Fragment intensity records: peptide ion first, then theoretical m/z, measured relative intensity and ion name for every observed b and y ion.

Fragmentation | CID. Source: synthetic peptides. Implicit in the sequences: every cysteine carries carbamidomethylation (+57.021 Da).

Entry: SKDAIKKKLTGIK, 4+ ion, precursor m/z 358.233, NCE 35
130.602 (16.5) "y2++"
147.113 (14.3) "y1"
159.113 (3.3) "y3++"
201.603 (3.3) "b4++"
209.637 (4.4) "y4++"
215.131 (2.2) "b6+++"
216.134 (15.4) "b2"
258.145 (1.1) "b5++"
260.197 (3.3) "y2"
263.185 (2.2) "y7+++"
266.179 (4.4) "y5++"
300.527 (29.7) "b8+++"
305.883 (8.8) "y8+++"
317.218 (18.7) "y3"
322.192 (6.6) "b6++"
330.226 (8.8) "y6++"
331.161 (38.5) "b3"
338.222 (38.5) "b9+++"
343.578 (58.3) "y9+++"
367.257 (90.1) "y10+++"
371.905 (13.2) "b10+++"
386.240 (15.4) "b7++"
390.912 (9.9) "b11+++"
394.274 (23.1) "y7++"
402.198 (23.1) "b4"
405.599 (76.9) "y11+++"
418.266 (24.2) "y4"
428.606 (100.0) "b12+++"
448.298 (19.8) "y12+++"
450.287 (30.8) "b8++"
458.321 (50.5) "y8++"
506.829 (8.8) "b9++"
515.282 (18.7) "b5"
531.350 (8.8) "y5"
550.382 (3.3) "y10++"
557.353 (5.5) "b10++"
585.864 (4.4) "b11++"
607.895 (4.4) "y11++"
642.406 (3.3) "b12++"
643.377 (2.2) "b6"
659.445 (5.5) "y6"
771.472 (1.1) "b7"
787.540 (2.2) "y7"

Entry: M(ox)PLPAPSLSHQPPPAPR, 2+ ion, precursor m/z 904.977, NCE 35
358.180 (18.9) "b3"
526.269 (10.8) "b5"
537.314 (8.1) "y5"
634.367 (94.6) "y6"
636.824 (5.4) "b12++"
642.346 (16.2) "y12++"
677.865 (5.4) "y13++"
726.391 (100.0) "y14++"
762.426 (13.5) "y7"
769.395 (2.7) "b15++"
782.933 (89.2) "y15++"
817.922 (8.1) "b16++"
823.438 (2.7) "b8"
831.460 (5.4) "y16++"
986.517 (8.1) "y9"
1047.529 (5.4) "b10"
1099.601 (2.7) "y10"
1175.588 (43.2) "b11"
1283.686 (43.2) "y12"
1354.723 (2.7) "y13"
1451.775 (75.7) "y14"

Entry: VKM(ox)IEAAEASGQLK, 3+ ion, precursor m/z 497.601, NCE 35
147.113 (2.0) "y1"
228.171 (2.0) "b2"
260.197 (4.0) "y2"
266.658 (3.0) "y5++"
302.177 (7.0) "y6++"
309.170 (2.0) "b5++"
344.689 (4.0) "b6++"
366.698 (18.0) "y7++"
375.206 (2.0) "b3"
380.207 (17.0) "b7++"
388.255 (4.0) "y3"
402.217 (9.0) "y8++"
437.735 (5.0) "y9++"
445.277 (100.0) "y4"
480.247 (69.0) "b9++"
488.290 (21.0) "b4"
523.763 (44.0) "b10++"
532.309 (61.0) "y5"
558.798 (7.0) "y11++"
603.346 (52.0) "y6"
616.303 (9.0) "b12++"
617.333 (10.0) "b5"
632.316 (10.0) "y12++"
672.845 (15.0) "b13++"
688.370 (11.0) "b6"
696.364 (4.0) "y13++"
732.389 (21.0) "y7"
759.407 (14.0) "b7"
803.426 (2.0) "y8"
888.450 (7.0) "b8"
959.487 (1.0) "b9"

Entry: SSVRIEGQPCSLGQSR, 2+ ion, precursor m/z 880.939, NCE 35
429.227 (3.0) "b8++"
430.241 (15.1) "b4"
447.231 (7.1) "y4"
452.719 (2.0) "y8++"
477.754 (2.0) "b9++"
543.325 (5.1) "b5"
560.315 (5.1) "y5"
609.780 (2.0) "y11++"
647.347 (14.1) "y6"
657.827 (1.0) "b12++"
666.322 (3.0) "y12++"
672.367 (59.6) "b6"
686.338 (3.0) "b13++"
729.389 (8.1) "b7"
744.373 (4.0) "y13++"
750.367 (1.0) "b14++"
793.883 (11.1) "b15++"
807.378 (7.1) "y7"
837.423 (9.1) "y15++"
857.448 (62.6) "b8"
904.431 (68.7) "y8"
954.500 (1.0) "b9"
1032.489 (7.1) "y9"
1089.511 (100.0) "y10"
1114.531 (7.1) "b10"
1201.563 (8.1) "b11"
1218.553 (29.3) "y11"
1314.647 (14.1) "b12"
1331.637 (17.2) "y12"
1371.669 (5.1) "b13"
1499.727 (6.1) "b14"
1586.807 (11.1) "y14"

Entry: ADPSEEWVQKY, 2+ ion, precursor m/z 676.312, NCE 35
284.124 (1.0) "b3"
310.176 (7.0) "y2"
371.156 (1.0) "b4"
438.235 (5.0) "y3"
491.237 (2.0) "y7++"
500.199 (7.0) "b5"
534.753 (1.0) "y8++"
537.303 (7.0) "y4"
583.280 (100.0) "y9++"
585.775 (6.0) "b10++"
629.241 (17.0) "b6"
640.793 (22.0) "y10++"
723.382 (6.0) "y5"
815.321 (15.0) "b7"
852.425 (6.0) "y6"
914.389 (15.0) "b8"
981.468 (2.0) "y7"
1042.448 (17.0) "b9"
1068.500 (2.0) "y8"
1165.552 (6.0) "y9"
1170.543 (5.0) "b10"

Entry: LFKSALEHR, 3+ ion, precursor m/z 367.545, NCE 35
175.119 (5.0) "y1"
261.160 (8.0) "b2"
277.656 (6.0) "y4++"
312.178 (19.0) "y2"
313.174 (5.0) "y5++"
330.708 (9.0) "b6++"
356.690 (11.0) "y6++"
395.229 (1.0) "b7++"
420.738 (98.0) "y7++"
441.220 (19.0) "y3"
463.758 (2.0) "b8++"
494.272 (100.0) "y8++"
547.324 (4.0) "b5"
554.305 (4.0) "y4"
625.342 (3.0) "y5"
660.408 (2.0) "b6"
712.374 (13.0) "y6"
789.451 (1.0) "b7"

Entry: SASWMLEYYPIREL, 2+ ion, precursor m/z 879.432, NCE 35
417.246 (12.0) "y3"
530.330 (3.0) "y4"
563.228 (3.0) "b5"
627.382 (100.0) "y5"
676.312 (4.0) "b6"
749.363 (11.0) "b12++"
756.881 (3.0) "y11++"
790.446 (44.0) "y6"
800.397 (5.0) "y12++"
805.355 (11.0) "b7"
813.885 (19.0) "b13++"
835.916 (4.0) "y13++"
953.509 (23.0) "y7"
968.418 (15.0) "b8"
1082.552 (20.0) "y8"
1131.482 (32.0) "b9"
1195.636 (11.0) "y9"
1228.534 (2.0) "b10"
1326.676 (4.0) "y10"
1341.618 (8.0) "b11"
1497.719 (4.0) "b12"

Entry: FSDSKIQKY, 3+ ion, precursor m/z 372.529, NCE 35
182.081 (3.0) "y1"
235.108 (10.0) "b2"
276.163 (2.0) "y4++"
310.176 (1.0) "y2"
350.135 (5.0) "b3"
383.727 (37.0) "y6++"
438.235 (2.0) "y3"
441.240 (72.0) "y7++"
467.753 (1.0) "b8++"
484.756 (100.0) "y8++"
551.319 (3.0) "y4"

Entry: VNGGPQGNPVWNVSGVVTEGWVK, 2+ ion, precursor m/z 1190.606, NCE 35
432.261 (2.0) "y3"
489.282 (12.0) "y4"
553.273 (2.0) "b6"
610.294 (3.0) "b7"
618.325 (5.0) "y5"
719.372 (32.0) "y6"
724.337 (13.0) "b8"
818.441 (44.0) "y7"
821.390 (1.0) "b9"
828.941 (2.0) "y15++"
885.962 (3.0) "y16++"
917.509 (9.0) "y8"
920.458 (13.0) "b10"
974.531 (34.0) "y9"
1027.029 (37.0) "y19++"
1055.539 (15.0) "y20++"
1061.563 (66.0) "y10"
1084.050 (55.0) "y21++"
1106.538 (17.0) "b11"
1141.072 (4.0) "y22++"
1160.631 (25.0) "y11"
1220.581 (7.0) "b12"
1274.674 (55.0) "y12"
1319.649 (23.0) "b13"
1406.681 (7.0) "b14"
1460.753 (49.0) "y13"
1463.703 (2.0) "b15"
1559.822 (3.0) "y14"
1562.771 (18.0) "b16"
1656.874 (100.0) "y15"
1661.839 (16.0) "b17"
1762.887 (3.0) "b18"
1770.917 (10.0) "y16"
1827.939 (14.0) "y17"
1891.930 (9.0) "b19"
1948.951 (2.0) "b20"

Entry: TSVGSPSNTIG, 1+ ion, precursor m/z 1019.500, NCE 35
432.209 (3.0) "b5"
529.262 (2.0) "b6"
588.299 (100.0) "y6"
616.294 (3.0) "b7"
675.331 (13.0) "y7"
730.337 (12.0) "b8"
732.352 (23.0) "y8"
831.421 (55.0) "y9"
944.468 (60.0) "b10"